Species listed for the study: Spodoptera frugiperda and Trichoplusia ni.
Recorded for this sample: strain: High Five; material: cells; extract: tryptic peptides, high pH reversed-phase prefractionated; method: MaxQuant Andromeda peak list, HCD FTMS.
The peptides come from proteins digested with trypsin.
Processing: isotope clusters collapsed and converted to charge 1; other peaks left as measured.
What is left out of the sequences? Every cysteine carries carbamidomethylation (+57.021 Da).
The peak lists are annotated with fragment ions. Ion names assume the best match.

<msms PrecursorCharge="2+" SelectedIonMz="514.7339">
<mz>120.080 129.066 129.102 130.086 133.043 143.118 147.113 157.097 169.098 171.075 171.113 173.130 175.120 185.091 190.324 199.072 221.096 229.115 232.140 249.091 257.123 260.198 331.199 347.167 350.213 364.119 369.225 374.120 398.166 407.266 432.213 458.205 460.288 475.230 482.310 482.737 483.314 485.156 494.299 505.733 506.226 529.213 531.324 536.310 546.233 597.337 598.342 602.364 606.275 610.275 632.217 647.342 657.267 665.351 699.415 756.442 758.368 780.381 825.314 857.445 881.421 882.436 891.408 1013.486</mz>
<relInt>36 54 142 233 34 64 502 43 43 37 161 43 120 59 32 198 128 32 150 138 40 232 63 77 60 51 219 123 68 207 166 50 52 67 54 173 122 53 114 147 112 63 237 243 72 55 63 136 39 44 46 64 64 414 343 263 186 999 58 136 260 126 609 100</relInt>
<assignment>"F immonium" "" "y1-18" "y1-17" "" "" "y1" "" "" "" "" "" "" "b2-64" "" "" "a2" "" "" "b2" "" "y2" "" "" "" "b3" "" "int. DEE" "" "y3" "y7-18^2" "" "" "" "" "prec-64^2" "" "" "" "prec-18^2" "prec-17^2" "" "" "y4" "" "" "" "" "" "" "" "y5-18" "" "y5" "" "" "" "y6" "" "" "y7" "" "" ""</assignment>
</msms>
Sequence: M(ox)TDEEFLK
Probability correct: 0.99
Matched intensity: 49%
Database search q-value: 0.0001
Neutral mass: 1027.453 Da